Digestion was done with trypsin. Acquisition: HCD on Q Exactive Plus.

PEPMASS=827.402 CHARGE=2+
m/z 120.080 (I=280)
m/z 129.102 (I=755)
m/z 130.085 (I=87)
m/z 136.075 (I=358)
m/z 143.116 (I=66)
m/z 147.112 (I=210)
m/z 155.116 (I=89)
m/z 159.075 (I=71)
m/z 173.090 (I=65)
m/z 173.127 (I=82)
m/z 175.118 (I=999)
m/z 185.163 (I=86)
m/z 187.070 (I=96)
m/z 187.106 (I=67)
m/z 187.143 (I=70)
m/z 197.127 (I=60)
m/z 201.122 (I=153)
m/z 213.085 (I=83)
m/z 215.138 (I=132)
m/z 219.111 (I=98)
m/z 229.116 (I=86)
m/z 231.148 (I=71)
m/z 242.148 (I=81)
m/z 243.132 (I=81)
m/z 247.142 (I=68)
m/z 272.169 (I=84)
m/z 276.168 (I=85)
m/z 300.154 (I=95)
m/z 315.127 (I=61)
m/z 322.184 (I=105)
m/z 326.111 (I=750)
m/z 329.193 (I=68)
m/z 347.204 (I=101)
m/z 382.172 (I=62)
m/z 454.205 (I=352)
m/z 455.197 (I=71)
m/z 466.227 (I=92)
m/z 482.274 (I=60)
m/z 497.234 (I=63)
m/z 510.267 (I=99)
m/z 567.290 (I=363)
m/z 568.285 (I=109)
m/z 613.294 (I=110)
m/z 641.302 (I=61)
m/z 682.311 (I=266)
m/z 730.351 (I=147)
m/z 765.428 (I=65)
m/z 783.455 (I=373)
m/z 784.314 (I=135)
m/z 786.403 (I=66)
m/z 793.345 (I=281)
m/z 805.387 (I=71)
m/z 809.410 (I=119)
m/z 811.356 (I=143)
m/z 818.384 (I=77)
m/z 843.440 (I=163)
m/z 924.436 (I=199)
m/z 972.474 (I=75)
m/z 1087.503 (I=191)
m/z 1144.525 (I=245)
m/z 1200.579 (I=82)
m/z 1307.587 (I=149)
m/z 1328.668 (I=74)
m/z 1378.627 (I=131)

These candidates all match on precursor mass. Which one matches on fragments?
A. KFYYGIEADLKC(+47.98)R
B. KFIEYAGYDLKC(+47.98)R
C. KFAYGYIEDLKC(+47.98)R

Pick C, KFAYGYIEDLKC(+47.98)R. How many b and y ions does each candidate match? 11 for A, 12 for B and 19 for C.

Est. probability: 90%
Labelled peaks: y1 +R 175.118 | y2 +C(+47.98) 326.111 | y3 +K 454.205 | y5 +DL 682.311 | y6 +E 811.356 | y7 +I 924.436 | y9 +GY 1144.525 | y10 +Y 1307.587 | y11 +A 1378.627 | b2 +KF 276.168 | b3 +A 347.204 | b4 +Y 510.267 | b5 +G 567.290 | b6 +Y 730.351 | b7 +I 843.440 | b8 +E 972.474 | b9 +D 1087.503 | b10 +L 1200.579 | b11 +K 1328.668 | y6-H2O 793.345 | b3-H2O 329.193 | a4 482.274 | precursor-H2O²⁺ 818.384 | internal DL-CO 201.122 | internal IE-CO 215.138 | internal FA 219.111 | internal DL 229.116 | internal IE 243.132 | internal FAY 382.172 | internal YGYI 497.234 | immonium F 120.080 | immonium Y 136.075